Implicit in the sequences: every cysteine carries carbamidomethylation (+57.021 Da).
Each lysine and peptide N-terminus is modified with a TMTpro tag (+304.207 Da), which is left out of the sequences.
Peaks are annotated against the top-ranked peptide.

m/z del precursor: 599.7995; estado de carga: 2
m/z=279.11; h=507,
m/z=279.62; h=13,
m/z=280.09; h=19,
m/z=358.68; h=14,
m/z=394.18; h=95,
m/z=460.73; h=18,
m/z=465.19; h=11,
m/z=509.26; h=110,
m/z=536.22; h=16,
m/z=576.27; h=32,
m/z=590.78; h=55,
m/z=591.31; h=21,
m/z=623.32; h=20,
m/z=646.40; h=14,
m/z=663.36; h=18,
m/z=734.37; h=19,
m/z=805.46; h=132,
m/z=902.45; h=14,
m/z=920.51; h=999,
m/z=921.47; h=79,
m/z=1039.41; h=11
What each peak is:
- 279.11: y2
- 394.18: y3
- 623.32: y6
- 576.27: b3
- 663.36: b4
- 734.37: b5
- 805.46: b6
- 920.51: b7
- 902.45: b7-H2O
- 590.78: parent-H2O^2
- 921.47: b7 isotope
Top candidate: AEASAADPY
Match confidence: very high, 99%
Modified residues: only the fixed ones | Theoretical neutral mass: 1197.5838 Da | Cleavages seen: 5 of 8 | Source protein: Ribosome hibernation promoting factor (hpf, A0A291Q904) | Position in protein: 71-79 | Protein's organism: Streptomyces formicae | Precursor neutral mass: 1197.584 Da | Order not shown by the fragments: A1-A3, P8-Y9

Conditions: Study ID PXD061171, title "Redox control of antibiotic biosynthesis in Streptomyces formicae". The sample was sourced from Streptomyces formicae. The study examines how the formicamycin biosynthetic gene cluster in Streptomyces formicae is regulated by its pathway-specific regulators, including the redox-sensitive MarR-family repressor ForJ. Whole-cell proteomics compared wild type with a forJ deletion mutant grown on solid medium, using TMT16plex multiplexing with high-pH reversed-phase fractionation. The sample: material: whole-cell biomass; medium: SFM agar; time: 5 days growth. Enzymatic digestion was performed using trypsin. Instrument: Orbitrap Eclipse (fragmentation by CID). Fragment tolerance: 0.5 m/z.